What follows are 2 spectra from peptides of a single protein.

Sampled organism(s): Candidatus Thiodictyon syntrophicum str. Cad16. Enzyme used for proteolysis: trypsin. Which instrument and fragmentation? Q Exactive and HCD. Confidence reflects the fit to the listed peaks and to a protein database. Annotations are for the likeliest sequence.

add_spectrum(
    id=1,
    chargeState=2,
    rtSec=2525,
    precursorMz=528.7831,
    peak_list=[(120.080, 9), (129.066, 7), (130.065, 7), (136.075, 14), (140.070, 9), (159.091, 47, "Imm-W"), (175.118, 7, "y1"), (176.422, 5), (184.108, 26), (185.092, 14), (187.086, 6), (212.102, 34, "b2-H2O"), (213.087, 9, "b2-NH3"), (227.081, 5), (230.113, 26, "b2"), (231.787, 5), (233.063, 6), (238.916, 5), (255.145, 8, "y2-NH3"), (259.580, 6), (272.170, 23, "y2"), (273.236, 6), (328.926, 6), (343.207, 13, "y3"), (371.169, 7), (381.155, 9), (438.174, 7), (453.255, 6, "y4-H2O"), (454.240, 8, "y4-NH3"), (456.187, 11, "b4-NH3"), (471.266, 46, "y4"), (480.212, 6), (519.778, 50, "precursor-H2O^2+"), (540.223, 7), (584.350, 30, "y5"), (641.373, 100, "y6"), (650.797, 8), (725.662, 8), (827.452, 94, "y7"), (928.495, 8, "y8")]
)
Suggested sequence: QTWGIQAPR (confidence 99%)

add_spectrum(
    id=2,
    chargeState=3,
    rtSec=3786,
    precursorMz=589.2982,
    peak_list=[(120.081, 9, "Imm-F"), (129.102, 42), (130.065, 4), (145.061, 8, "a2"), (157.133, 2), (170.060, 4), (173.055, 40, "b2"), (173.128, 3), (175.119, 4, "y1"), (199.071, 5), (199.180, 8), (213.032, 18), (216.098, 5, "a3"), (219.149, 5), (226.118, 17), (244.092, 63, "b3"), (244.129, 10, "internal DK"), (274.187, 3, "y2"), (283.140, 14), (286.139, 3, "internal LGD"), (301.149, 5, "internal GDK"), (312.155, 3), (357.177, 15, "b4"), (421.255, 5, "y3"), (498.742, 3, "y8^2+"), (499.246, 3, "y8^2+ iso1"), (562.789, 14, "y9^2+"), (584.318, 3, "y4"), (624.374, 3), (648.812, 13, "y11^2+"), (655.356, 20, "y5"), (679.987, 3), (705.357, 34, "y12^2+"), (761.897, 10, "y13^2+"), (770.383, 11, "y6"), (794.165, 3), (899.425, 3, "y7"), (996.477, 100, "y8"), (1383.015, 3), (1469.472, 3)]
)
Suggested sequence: DGALLGDKPEDAYFVR (confidence 99%)

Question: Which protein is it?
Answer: Phage tail protein (THSYN_15330, A0A2K8U9E4).

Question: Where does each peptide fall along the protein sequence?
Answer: QTWGIQAPR (166-174), DGALLGDKPEDAYFVR (571-586).

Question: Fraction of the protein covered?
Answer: 4% coverage, from 25 of 630 residues.